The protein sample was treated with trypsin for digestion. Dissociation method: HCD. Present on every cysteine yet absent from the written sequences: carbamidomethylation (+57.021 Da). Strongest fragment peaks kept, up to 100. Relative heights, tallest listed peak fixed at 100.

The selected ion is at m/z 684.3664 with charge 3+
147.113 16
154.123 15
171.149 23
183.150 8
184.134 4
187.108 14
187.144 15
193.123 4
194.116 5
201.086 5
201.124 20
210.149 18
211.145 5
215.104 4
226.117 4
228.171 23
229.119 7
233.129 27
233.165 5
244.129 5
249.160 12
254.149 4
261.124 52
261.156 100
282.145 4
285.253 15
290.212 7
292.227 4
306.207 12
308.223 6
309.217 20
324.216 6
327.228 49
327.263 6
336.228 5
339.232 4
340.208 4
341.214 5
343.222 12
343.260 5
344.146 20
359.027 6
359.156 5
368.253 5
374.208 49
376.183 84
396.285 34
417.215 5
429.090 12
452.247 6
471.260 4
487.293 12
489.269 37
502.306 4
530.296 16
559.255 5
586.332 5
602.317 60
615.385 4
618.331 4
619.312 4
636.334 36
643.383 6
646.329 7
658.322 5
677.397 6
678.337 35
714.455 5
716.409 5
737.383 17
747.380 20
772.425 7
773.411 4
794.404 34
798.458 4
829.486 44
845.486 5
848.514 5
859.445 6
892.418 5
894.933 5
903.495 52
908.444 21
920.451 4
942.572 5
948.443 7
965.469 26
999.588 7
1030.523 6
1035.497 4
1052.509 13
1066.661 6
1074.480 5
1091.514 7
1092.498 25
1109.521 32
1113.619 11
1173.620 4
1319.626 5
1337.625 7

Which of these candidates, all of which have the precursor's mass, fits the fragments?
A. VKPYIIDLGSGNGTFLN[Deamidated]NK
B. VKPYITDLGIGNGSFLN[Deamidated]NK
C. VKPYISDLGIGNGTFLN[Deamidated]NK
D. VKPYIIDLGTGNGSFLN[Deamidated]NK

VKPYIIDLGSGNGTFLN[Deamidated]NK, labeled A.

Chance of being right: 0.95
Fragment ions: 147.113 (y1), 261.156 (y2), 376.183 (y3), 489.269 (y4), 636.334 (y5), 737.383 (y6), 794.404 (y7), 908.444 (y8), 965.469 (y9), 1052.509 (y10), 1109.521 (y11), 1337.625 (y13), 228.171 (b2), 714.455 (b6), 829.486 (b7), 942.572 (b8), 999.588 (b9), 244.129 (y2-NH3), 359.156 (y3-NH3), 619.312 (y5-NH3), 948.443 (y9-NH3), 1091.514 (y11-H2O), 1092.498 (y11-NH3), 1319.626 (y13-H2O), 211.145 (b2-NH3), 471.260 (b4-NH3), 773.411 (b15-NH3++), 374.208 (int. PYI), 487.293 (int. PYII), 502.306 (int. KPYI), 602.317 (int. PYIID)